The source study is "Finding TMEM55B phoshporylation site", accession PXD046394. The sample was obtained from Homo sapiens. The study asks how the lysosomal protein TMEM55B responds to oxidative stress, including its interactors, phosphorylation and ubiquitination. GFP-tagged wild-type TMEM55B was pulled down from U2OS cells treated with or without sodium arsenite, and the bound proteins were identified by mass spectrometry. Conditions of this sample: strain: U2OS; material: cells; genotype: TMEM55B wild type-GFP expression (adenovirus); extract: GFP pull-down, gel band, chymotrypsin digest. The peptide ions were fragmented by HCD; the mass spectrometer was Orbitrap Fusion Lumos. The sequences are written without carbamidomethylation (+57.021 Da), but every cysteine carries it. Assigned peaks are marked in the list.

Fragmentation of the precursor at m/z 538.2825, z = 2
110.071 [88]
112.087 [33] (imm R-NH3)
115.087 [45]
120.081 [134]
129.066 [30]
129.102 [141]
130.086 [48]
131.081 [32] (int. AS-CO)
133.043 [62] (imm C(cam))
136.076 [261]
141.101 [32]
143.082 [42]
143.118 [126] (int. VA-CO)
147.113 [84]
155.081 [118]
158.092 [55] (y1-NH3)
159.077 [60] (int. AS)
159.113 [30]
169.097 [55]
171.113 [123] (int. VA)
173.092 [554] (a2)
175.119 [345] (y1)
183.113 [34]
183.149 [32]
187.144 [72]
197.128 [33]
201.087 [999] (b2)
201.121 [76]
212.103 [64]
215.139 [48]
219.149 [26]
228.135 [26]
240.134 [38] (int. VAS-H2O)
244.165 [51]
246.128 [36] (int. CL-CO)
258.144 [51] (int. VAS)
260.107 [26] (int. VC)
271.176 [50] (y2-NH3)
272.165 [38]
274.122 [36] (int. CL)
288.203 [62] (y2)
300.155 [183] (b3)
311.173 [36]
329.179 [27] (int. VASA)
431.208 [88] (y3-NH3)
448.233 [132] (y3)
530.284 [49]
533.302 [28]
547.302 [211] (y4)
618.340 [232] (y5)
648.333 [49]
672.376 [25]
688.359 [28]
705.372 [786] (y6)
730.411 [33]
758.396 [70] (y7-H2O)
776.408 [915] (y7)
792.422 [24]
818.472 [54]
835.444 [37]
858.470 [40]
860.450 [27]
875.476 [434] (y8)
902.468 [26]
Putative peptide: AEVASAVCLR, very strong
PTMs: only the fixed ones | Precursor mass error: +1.2 ppm | Matched intensity: 74% | Backbone bonds with an ion: 8 of 9 | From protein: Dual E2 ubiquitin-conjugating enzyme/E3 ubiquitin-protein ligase BIRC6 (BIRC6, Q9NR09) | Residues: 3272-3281 | Species: Homo sapiens | Stretches of unproven order: A1-E2